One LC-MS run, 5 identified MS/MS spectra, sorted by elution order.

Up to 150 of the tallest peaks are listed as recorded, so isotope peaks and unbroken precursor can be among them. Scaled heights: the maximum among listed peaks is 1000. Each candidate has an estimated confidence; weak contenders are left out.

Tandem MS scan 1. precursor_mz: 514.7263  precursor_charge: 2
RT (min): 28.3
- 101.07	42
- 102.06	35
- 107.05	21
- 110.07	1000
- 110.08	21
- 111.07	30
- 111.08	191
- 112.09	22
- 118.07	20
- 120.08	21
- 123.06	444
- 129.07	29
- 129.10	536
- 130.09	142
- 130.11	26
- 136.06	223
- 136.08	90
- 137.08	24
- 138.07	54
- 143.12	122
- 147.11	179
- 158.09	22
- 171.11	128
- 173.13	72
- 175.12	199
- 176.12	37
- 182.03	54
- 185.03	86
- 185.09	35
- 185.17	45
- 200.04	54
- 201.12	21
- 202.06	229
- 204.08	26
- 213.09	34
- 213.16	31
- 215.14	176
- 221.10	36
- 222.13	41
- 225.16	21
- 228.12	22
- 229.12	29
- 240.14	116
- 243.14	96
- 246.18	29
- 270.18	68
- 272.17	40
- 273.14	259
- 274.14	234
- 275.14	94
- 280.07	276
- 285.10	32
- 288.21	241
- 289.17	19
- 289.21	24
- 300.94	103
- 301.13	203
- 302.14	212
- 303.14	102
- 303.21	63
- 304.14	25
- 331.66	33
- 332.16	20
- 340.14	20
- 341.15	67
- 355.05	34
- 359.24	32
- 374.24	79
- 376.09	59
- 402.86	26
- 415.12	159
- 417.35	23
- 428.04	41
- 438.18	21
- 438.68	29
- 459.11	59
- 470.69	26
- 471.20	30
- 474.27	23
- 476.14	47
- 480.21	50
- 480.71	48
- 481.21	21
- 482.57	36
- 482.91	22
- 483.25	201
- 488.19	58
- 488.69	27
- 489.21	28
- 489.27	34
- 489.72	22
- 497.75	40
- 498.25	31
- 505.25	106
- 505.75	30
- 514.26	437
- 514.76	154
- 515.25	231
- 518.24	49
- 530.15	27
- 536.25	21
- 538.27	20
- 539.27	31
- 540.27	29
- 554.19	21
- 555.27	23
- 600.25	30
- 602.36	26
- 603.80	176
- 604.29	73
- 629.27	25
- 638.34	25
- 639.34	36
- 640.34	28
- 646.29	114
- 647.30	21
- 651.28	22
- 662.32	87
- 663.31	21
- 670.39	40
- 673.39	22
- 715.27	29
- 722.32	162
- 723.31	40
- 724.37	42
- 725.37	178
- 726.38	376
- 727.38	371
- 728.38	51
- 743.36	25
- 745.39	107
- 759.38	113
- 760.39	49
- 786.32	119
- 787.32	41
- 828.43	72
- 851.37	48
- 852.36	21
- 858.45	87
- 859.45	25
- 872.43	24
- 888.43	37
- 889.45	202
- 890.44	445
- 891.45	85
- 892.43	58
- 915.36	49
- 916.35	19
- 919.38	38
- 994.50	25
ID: IEADDYM[Oxidation]R [highly likely]
Calculated monoisotopic mass: 1027.4281 Da | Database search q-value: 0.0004
Peak labels: 102.06 [immonium E] | 112.09 [immonium R-NH3] | 136.08 [immonium Y] | 137.08 [immonium Y isotope] | 158.09 [y1-NH3] | 175.12 [y1] | 176.12 [y1 isotope] | 215.14 [a2] | 243.14 [b2] | 536.25 [y4-CH4SO] | 600.25 [y4] | 651.28 [y5-CH4SO] | 715.27 [y5] | 722.32 [y6-CH4SO] | 786.32 [y6] | 787.32 [y6 isotope] | 915.36 [y7] | 916.35 [y7 isotope]

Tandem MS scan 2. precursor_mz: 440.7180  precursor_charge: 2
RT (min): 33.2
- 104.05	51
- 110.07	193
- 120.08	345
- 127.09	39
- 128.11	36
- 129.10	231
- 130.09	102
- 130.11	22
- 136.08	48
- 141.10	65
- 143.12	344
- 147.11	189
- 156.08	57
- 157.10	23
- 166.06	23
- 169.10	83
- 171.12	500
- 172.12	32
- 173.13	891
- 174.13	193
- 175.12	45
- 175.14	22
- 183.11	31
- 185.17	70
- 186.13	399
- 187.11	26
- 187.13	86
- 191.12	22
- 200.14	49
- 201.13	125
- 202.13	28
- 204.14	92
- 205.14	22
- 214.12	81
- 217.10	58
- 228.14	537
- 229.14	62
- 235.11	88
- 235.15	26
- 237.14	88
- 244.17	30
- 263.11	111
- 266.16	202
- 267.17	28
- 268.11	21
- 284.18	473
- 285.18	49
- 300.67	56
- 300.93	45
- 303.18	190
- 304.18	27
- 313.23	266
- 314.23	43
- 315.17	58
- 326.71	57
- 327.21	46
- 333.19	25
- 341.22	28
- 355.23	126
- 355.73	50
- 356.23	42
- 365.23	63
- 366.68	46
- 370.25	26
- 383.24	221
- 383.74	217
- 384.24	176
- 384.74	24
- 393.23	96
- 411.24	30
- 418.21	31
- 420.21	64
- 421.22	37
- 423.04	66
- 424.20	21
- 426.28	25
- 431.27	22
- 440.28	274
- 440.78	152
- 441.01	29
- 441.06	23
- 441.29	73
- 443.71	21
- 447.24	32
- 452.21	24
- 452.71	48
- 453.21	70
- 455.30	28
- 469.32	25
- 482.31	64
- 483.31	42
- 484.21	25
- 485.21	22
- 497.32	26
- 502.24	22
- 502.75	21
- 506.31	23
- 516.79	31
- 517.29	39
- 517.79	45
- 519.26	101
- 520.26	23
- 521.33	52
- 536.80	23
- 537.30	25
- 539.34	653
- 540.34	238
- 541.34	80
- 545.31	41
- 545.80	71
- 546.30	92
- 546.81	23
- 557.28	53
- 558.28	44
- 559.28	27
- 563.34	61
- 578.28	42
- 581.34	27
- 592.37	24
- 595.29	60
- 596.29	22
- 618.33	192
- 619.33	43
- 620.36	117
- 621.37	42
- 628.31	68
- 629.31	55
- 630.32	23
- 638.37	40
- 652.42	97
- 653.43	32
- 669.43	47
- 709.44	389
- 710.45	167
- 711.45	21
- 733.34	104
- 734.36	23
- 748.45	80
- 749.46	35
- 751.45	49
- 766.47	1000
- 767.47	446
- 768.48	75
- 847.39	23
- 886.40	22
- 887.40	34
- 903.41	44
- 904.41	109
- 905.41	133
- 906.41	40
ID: FDVTDQR [highly likely]
Calculated monoisotopic mass: 879.4086 Da | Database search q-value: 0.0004
Peak labels: 120.08 [immonium F] | 175.12 [y1] | 235.11 [a2] | 263.11 [b2] | 300.67 [y5-H2O++] | 303.18 [y2] | 304.18 [y2 isotope] | 418.21 [y3] | 519.26 [y4] | 520.26 [y4 isotope] | 618.33 [y5] | 619.33 [y5 isotope]

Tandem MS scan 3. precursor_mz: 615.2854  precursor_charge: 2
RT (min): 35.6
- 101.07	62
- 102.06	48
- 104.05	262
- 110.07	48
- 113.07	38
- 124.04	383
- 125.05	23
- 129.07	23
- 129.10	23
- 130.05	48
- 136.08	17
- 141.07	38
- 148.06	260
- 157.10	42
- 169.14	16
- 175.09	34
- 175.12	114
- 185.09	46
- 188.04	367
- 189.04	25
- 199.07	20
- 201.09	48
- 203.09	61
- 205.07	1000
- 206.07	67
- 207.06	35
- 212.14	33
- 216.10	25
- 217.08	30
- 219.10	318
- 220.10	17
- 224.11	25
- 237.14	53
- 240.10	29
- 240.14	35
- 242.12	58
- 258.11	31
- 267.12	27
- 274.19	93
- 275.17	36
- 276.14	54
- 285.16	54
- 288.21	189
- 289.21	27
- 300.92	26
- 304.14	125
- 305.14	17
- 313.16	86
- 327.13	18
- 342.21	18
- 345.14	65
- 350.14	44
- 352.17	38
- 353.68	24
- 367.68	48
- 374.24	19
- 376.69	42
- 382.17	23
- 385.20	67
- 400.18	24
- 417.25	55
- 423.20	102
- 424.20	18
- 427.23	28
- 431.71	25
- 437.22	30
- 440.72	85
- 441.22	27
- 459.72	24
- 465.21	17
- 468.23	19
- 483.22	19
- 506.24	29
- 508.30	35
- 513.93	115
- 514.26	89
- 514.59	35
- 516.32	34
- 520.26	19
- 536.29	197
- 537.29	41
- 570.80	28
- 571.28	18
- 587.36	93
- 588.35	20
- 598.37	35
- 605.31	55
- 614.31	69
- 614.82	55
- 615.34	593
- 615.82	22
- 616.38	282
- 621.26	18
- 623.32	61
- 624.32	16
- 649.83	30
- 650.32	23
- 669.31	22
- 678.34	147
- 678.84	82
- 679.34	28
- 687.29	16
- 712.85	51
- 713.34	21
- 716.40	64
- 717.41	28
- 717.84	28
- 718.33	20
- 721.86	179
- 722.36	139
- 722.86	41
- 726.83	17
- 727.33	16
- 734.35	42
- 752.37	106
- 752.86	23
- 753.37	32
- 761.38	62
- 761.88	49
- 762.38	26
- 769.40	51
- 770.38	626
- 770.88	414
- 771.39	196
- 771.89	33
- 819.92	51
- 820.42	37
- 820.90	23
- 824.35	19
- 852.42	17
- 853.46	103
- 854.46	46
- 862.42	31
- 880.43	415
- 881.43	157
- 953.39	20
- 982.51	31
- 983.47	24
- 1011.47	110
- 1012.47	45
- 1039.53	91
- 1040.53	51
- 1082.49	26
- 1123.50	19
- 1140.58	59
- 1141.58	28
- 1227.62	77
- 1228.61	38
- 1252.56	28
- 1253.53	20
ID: VHDAISEQMAE [almost certain]
Calculated monoisotopic mass: 1228.5394 Da | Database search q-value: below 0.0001
Peak labels: 101.07 [immonium Q] | 102.06 [immonium E] | 104.05 [immonium M] | 110.07 [immonium H] | 130.05 [y1-H2O] | 148.06 [y1] | 201.09 [y2-H2O] | 219.10 [y2] | 220.10 [y2 isotope] | 237.14 [b2] | 327.13 [internal SEQ-H2O] | 345.14 [internal SEQ] | 350.14 [y3] | 352.17 [b3] | 367.68 [b7-H2O++] | 376.69 [b7++] | 423.20 [b4] | 424.20 [b4 isotope] | 431.71 [b8-H2O++] | 437.22 [internal HDAI] | 440.72 [b8++] | 441.22 [b8++ isotope] | 506.24 [b9++] | 508.30 [a5] | 536.29 [b5] | 537.29 [b5 isotope] | 605.31 [b6-H2O] | 623.32 [b6] | 734.35 [b7-H2O] | 752.37 [b7] | 753.37 [b7 isotope] | 862.42 [b8-H2O] | 880.43 [b8] | 881.43 [b8 isotope] | 1011.47 [b9] | 1012.47 [b9 isotope]
Looks chimeric with: GM[Oxidation]VPSGASTGEHEAVELR (3+), giving 175.12 [y1] | 205.07 [b2] | 288.21 [y2] | 304.14 [b3] | 417.25 [y3] | 587.36 [y5] | 716.40 [y6] | 853.46 [y7] | 982.51 [y8] | 1039.53 [y9] | 1140.58 [y10] | 1227.62 [y11]

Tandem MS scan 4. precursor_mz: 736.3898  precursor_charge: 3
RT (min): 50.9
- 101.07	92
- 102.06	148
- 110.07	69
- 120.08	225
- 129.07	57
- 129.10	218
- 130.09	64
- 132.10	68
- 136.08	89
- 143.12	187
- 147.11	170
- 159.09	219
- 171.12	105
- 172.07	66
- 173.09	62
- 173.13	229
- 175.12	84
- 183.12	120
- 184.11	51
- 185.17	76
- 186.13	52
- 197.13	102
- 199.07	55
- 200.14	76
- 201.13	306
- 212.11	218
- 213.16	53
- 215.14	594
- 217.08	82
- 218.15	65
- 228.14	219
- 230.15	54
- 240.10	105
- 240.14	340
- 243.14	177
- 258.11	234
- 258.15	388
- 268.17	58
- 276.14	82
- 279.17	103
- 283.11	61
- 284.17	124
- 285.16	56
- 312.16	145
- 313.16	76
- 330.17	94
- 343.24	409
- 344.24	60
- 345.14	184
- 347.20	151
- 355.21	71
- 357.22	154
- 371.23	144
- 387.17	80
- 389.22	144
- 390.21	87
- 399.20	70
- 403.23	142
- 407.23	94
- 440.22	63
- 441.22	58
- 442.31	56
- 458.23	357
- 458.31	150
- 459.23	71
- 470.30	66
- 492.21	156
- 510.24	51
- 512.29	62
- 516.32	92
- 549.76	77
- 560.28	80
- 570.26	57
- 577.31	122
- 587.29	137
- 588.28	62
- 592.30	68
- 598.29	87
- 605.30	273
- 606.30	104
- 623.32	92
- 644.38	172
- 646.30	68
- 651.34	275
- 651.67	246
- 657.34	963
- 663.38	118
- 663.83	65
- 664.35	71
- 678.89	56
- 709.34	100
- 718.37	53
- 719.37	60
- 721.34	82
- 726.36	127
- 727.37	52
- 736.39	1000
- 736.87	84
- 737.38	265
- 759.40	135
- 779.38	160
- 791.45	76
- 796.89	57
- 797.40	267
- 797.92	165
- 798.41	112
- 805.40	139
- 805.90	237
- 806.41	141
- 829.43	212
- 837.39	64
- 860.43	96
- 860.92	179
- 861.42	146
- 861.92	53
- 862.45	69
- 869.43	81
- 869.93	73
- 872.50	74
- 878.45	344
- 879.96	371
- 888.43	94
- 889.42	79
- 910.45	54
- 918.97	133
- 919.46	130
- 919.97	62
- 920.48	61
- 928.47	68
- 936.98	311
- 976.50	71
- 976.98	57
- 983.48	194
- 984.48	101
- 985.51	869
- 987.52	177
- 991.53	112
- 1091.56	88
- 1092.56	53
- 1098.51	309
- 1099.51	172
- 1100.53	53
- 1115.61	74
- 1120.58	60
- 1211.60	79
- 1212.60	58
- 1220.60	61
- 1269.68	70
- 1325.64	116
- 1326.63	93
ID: LSGIVQGNLNIDWAQNEAHK [almost certain]
Calculated monoisotopic mass: 2206.1131 Da | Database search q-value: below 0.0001
Peak labels: 101.07 [immonium Q] | 102.06 [immonium E] | 110.07 [immonium H] | 129.10 [y1-H2O] | 130.09 [y1-NH3] | 147.11 [y1] | 159.09 [immonium W] | 173.13 [a2] | 183.12 [b2-H2O] | 201.13 [b2] | 230.15 [a3] | 240.14 [b3-H2O] | 258.15 [b3] | 284.17 [y2] | 285.16 [internal VQG] | 343.24 [a4] | 344.24 [a4 isotope] | 355.21 [y3] | 357.22 [internal SGIV] | 371.23 [b4] | 399.20 [y7++] | 442.31 [a5] | 470.30 [b5] | 549.76 [y9++] | 709.34 [y6-NH3] | 726.36 [y6] | 727.37 [y6 isotope] | 736.39 [p+++] | 796.89 [y14-NH3++] | 797.40 [y7] | 798.41 [y7 isotope] | 805.40 [y14++] | 805.90 [y14++ isotope] | 806.41 [y14++ 2nd isotope] | 860.43 [y15-H2O++] | 860.92 [y15-NH3++] | 861.42 [y15-NH3++ isotope] | 861.92 [y15-NH3++ 2nd isotope] | 869.43 [y15++] | 869.93 [y15++ isotope] | 910.45 [y16-NH3++] | 918.97 [y16++] | 919.46 [y16++ isotope] | 919.97 [y16++ 2nd isotope] | 983.48 [y8] | 984.48 [y8 isotope] | 1098.51 [y9] | 1099.51 [y9 isotope] | 1211.60 [y10] | 1212.60 [y10 isotope] | 1325.64 [y11]

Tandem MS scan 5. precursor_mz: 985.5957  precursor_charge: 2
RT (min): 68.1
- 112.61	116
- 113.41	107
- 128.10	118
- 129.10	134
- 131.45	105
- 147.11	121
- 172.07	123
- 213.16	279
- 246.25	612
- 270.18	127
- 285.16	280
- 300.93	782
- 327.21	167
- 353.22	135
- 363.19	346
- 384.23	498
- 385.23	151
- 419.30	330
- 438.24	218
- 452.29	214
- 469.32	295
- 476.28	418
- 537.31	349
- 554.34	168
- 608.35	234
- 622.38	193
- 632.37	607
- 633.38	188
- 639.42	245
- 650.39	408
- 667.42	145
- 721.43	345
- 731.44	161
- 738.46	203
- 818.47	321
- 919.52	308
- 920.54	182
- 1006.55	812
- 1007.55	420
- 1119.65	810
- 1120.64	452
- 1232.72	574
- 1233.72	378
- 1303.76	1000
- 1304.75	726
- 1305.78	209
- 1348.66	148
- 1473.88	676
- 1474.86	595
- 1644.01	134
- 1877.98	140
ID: VLNGLGIAIISTSVGVITDK [almost certain]
Calculated monoisotopic mass: 1969.1459 Da | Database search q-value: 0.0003
Peak labels: 129.10 [y1-H2O] | 147.11 [y1] | 172.07 [internal NG] | 213.16 [b2] | 270.18 [internal GVI] | 285.16 [internal LNG] | 327.21 [b3] | 363.19 [y3] | 384.23 [b4] | 385.23 [b4 isotope] | 476.28 [y4] | 537.31 [b6-NH3] | 554.34 [b6] | 608.35 [y12-NH3++] | 632.37 [y6] | 633.38 [y6 isotope] | 639.42 [a7] | 650.39 [b7-NH3] | 667.42 [b7] | 721.43 [b8-NH3] | 731.44 [y7] | 738.46 [b8] | 818.47 [y8] | 919.52 [y9] | 1006.55 [y10] | 1007.55 [y10 isotope] | 1119.65 [y11] | 1232.72 [y12] | 1233.72 [y12 isotope] | 1303.76 [y13] | 1473.88 [y15]

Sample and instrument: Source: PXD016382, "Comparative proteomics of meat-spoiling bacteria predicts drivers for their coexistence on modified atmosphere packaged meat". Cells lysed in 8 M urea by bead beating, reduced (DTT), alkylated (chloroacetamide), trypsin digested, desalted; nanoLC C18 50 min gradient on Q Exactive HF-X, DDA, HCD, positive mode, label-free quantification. Conditions of this sample: material: bacterial cells; medium: meat simulation medium; time: exponential growth phase. Enzymatic digestion was performed using trypsin. Spectra from Q Exactive HF-X, fragmentation method HCD.